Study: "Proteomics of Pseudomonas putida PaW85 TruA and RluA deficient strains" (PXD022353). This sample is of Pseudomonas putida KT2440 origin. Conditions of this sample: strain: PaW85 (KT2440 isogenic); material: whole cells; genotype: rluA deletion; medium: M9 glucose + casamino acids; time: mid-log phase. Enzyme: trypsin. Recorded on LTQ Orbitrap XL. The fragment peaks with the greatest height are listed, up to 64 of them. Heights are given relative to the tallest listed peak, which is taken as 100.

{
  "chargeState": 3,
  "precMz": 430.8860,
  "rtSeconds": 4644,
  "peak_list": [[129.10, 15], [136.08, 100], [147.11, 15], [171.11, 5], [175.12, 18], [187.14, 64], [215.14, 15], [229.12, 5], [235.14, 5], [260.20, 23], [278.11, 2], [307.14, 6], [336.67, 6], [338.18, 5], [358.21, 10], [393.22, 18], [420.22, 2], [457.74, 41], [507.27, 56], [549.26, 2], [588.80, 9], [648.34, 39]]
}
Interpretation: GGYVELPERDR
Probability correct: 0.99
Could also be: none
Modifications: none; Formula: C55H87N17O19; Calculated monoisotopic mass: 1289.6364 Da; Mass error: -0.2 ppm; Intensity explained: 55%; Backbone bonds with an ion: 6 of 10; Measured neutral mass: 1289.636 Da; Order not fixed by the main ion series: P7-D10
What each peak is: y1 (175.12) | y5^2 (336.67) | y6^2 (393.22) | y7^2 (457.74) | y8^2 (507.27) | y9^2 (588.80) | b3 (278.11) | int VE (229.12) | immonium Y (136.08)